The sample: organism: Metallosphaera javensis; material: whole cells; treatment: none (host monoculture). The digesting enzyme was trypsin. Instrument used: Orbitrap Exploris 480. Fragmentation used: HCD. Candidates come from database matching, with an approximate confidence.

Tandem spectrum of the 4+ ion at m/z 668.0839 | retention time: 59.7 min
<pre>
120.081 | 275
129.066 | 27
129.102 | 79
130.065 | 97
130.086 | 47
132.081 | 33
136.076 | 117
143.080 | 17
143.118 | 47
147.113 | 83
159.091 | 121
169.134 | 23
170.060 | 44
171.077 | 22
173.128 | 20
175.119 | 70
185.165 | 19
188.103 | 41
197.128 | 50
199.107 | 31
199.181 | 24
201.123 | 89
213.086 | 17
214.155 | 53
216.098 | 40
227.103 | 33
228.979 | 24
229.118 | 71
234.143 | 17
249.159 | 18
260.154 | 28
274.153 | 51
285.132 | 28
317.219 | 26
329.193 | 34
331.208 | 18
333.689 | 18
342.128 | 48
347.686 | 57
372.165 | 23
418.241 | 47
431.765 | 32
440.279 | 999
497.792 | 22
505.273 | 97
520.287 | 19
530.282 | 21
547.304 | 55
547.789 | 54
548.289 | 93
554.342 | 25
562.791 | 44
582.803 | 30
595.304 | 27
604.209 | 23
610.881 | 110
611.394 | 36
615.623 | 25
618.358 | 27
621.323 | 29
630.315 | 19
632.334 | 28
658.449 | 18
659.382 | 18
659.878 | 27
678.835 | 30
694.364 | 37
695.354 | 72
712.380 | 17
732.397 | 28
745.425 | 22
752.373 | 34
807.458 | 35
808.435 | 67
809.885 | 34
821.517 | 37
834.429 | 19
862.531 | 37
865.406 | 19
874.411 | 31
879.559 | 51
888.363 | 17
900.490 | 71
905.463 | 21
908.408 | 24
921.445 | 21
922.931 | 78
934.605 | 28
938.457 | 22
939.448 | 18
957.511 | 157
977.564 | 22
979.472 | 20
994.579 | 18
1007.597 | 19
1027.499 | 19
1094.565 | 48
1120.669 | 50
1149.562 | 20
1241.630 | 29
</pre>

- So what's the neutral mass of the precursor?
  (m/z − 1.00728) × 4 = 2668.306 Da.

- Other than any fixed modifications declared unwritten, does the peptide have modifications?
  Yes, this peptide carries deamidation on N12.

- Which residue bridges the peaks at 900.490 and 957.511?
  The interval measures 57.021 and matches glycine (G), residue mass 57.021.

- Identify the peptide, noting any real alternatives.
  QIVSHFLPEDFN[+0.9840]FHGPANISSGVR
Probability: 0.98
Lower-ranked matches: none close

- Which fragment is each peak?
  175.119 (y1), 331.208 (y3), 418.241 (y4), 505.273 (y5), 618.358 (y6), 732.397 (y7), 900.490 (y9), 957.511 (y10), 1094.565 (y11), 547.789 (y11^2), 1241.630 (y12), 621.323 (y12^2), 678.835 (y13^2), 752.373 (y14^2), 809.885 (y15^2), 874.411 (y16^2), 922.931 (y17^2), 615.623 (y17^3), 979.472 (y18^2), 712.380 (b6), 865.406 (y16-H2O^2), 547.304 (b5-H2O), 548.289 (b5-NH3), 274.153 (b5-H2O^2), 694.364 (b6-H2O), 695.354 (b6-NH3), 347.686 (b6-H2O^2), 807.458 (b7-H2O), 808.435 (b7-NH3), 1149.562 (b10-NH3), 214.155 (a2), 342.128 (internal PED), 372.165 (internal SHF), 120.081 (immonium F)

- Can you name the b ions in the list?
  b6.